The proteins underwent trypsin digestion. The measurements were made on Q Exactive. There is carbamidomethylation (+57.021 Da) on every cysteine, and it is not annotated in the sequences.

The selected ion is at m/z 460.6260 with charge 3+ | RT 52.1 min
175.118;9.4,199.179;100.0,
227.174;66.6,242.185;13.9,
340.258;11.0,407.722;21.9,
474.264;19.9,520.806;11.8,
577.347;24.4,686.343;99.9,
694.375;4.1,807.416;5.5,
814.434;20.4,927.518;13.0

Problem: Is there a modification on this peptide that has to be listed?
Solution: No modification to report.

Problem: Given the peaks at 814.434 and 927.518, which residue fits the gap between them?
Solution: Taking the difference yields 113.084, in agreement with leucine or isoleucine (L/I), residue mass 113.084.

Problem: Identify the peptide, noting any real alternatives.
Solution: ILILIKPDAVER [0.99]

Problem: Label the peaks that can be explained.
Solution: 175.118 [y1] | 199.179 [a2] | 227.174 [b2] | 242.185 [int. IK] | 340.258 [b3] | 407.722 [y7 2+] | 474.264 [y4] | 520.806 [y9 2+] | 577.347 [y10 2+] | 686.343 [y6] | 814.434 [y7] | 927.518 [y8]

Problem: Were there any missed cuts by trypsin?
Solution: None present.

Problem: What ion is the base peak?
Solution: m/z 199.179 is assigned as a2, that is, the first 2 residues (IL), charge 1+, minus CO.

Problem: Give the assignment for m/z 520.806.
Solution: m/z 520.806 is y9 2+: the last 9 residues (LIKPDAVER), charge 2+.